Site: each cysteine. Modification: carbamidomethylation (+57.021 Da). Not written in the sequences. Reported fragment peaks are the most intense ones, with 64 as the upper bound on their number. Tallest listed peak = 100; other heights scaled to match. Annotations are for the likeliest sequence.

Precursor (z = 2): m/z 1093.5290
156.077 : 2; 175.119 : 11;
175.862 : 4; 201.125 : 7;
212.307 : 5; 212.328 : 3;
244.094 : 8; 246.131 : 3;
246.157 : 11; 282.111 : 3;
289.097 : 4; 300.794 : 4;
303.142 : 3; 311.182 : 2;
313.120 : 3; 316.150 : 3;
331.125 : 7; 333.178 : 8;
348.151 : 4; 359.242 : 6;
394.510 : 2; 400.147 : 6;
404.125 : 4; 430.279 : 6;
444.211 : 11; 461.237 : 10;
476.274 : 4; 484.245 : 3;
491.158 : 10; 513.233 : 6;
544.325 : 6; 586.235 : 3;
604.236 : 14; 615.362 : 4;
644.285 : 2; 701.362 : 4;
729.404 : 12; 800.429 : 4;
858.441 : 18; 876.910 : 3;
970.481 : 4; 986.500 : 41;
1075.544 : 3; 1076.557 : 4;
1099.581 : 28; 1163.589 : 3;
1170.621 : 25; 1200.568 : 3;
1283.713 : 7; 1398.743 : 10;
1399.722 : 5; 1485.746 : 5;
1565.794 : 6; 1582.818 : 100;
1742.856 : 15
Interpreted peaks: y1 +R = 175.119 | y2 +A = 246.157 | y3 +L = 359.242 | y4 +A = 430.279 | y5 +N = 544.325 | y6 +A = 615.362 | y7 +N = 729.404 | y8 +E = 858.441 | y9 +Q = 986.500 | y10 +I = 1099.581 | y11 +A = 1170.621 | y12 +L = 1283.713 | y13 +S[+27.9949] = 1398.743 | y14 +S = 1485.746 | y15 +P = 1582.818 | y16 +C = 1742.856 | b2 +IS = 201.125 | b3 +D = 316.150 | b4 +Q = 444.211 | b5 +C = 604.236 | b11 = 1200.568 | y15-NH3 = 1565.794 | b5-H2O = 586.235 | int. DQ = 244.094 | int. QC = 289.097 | int. SDQ = 331.125 | int. DQC = 404.125 | int. PSS[+27.9949]LA = 484.245 | int. SDQC = 491.158
Assignment: ISDQCPSS[+27.9949]LAIQENANALAR
Estimated confidence: 85%
Alternative assignments: another sequence or form (confidence 15%)
Precursor error: +0.0 ppm
Bond coverage: 18 of 19
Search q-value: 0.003
Protein match: Fructose-bisphosphate aldolase B (Aldob, P00884)
Species: Rattus norvegicus
Observed mass: 2185.043 Da
Order not fixed by the main ion series: I1-S2

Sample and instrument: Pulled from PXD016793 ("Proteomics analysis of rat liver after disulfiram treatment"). In terms of species, the sample is from Rattus norvegicus. Recorded for this sample: strain: Sprague-Dawley; material: liver; treatment: disulfiram; dose: 100 mg/kg body weight; medium: standard diet; time: 12 weeks. Proteins were cut into peptides with trypsin. The spectra come from Q Exactive, and fragmentation was by HCD.